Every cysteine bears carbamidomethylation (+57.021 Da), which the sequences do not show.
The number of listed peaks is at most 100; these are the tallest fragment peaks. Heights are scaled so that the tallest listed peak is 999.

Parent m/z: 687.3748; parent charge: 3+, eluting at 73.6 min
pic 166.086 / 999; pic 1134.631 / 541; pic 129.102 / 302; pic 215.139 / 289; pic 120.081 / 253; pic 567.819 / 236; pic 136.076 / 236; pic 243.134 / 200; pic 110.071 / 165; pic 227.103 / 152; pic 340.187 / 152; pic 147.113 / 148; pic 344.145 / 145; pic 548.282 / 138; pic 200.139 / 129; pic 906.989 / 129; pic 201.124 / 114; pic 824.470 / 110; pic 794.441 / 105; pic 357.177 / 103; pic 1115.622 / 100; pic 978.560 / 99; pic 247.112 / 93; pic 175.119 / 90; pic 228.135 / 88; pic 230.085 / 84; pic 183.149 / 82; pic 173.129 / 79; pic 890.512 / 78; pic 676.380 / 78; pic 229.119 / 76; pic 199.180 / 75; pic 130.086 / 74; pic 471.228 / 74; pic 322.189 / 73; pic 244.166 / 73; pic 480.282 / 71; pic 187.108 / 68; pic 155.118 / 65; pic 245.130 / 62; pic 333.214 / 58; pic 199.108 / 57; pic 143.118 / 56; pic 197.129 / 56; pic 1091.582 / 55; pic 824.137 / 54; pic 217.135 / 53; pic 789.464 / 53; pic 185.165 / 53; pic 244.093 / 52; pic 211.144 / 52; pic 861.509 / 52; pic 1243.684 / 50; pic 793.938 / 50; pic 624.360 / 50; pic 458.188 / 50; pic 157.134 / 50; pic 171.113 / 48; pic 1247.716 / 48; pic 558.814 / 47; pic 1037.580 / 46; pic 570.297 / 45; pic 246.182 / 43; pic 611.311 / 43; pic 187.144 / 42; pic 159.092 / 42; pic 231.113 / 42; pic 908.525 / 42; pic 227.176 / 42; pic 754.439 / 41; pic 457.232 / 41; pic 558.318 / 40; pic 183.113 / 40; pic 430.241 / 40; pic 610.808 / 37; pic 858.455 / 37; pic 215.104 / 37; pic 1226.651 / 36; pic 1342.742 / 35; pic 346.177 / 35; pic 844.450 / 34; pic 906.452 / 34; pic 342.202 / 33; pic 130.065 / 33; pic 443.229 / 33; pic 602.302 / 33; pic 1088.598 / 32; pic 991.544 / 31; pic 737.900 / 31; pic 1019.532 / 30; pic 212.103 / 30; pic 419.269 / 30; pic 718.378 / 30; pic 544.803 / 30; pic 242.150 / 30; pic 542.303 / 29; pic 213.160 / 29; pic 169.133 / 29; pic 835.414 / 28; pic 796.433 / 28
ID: LENLDDLLPFTIKPEFR (prob. 99%)
Molecular formula: C96H150N22O28
Calculated monoisotopic mass: 2059.0990 Da
Mass error: +1.7 ppm
Explained intensity: 30%
Cleavages seen: 11 of 16
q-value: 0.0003
Order not fixed by the main ion series: L1-E2, L4-L7, P14-E15
Fragment annotation:
- 120.081: F immonium
- 175.119: y1
- 215.139: a2
- 243.134: b2
- 322.189: y2
- 342.202: internal DLL
- 344.145: internal LDD
- 346.177: internal PFT
- 357.177: b3
- 457.232: internal LDDL
- 458.188: internal NLDD
- 548.282: y4
- 558.814: y9-H2O(2+)
- 567.819: y9(2+)
- 624.360: y10(2+)
- 676.380: y5
- 789.464: y6
- 890.512: y7
- 1037.580: y8
- 1134.631: y9
- 1247.716: y10

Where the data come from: The peptides come from proteins digested with trypsin. These are HCD spectra acquired on Orbitrap Exploris 480.